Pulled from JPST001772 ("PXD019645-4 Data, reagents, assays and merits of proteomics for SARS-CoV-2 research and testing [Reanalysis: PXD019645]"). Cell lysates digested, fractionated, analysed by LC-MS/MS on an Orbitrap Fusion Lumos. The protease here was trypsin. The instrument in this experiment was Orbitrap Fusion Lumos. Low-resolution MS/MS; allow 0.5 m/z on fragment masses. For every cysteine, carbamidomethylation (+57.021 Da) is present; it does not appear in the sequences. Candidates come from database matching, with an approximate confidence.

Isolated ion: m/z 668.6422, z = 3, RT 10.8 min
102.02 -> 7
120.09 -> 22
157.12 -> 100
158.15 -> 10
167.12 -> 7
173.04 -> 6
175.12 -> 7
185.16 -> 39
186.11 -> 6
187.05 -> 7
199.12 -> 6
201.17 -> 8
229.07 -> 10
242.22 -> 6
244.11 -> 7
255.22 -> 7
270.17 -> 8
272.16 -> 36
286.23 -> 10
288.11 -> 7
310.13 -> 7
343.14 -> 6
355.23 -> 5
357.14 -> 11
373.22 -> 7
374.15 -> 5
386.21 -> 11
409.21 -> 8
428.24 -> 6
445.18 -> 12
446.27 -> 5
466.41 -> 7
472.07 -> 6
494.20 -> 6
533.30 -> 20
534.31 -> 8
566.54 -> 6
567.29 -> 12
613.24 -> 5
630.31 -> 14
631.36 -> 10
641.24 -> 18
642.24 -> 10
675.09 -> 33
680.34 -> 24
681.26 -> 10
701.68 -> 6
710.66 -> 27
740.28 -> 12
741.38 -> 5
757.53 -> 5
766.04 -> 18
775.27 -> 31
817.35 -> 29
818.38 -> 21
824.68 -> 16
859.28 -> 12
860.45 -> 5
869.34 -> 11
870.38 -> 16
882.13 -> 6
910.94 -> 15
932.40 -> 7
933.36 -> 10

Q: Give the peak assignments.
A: 175.12 y1, 272.16 y2, 386.21 y3, 533.30 y4, 680.34 y5, 817.35 y6, 409.21 y6++, 932.40 y7, 675.09 y11++, 710.66 y12++, 775.27 y13++, 824.68 y14++, 185.16 b2, 242.22 b3, 357.14 b4, 255.22 y2-NH3, 766.04 y13-H2O++, 167.12 b2-H2O, 157.12 a2 or y1-H2O, 120.09 F immonium, 534.31 y4 isotope, 681.26 y5 isotope

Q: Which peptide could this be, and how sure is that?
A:
  ALGDVEASEAEDHFFNPR (0.99)

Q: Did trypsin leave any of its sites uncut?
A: It has none.

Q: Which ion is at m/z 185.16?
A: The peak at m/z 185.16 is the ion b2, which here means the first 2 residues (AL), charge 1+.

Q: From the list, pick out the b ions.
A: b2, b3 and b4.

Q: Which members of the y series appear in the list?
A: y1, y2, y3, y4, y5, y6, y7, y11, y12, y13 and y14.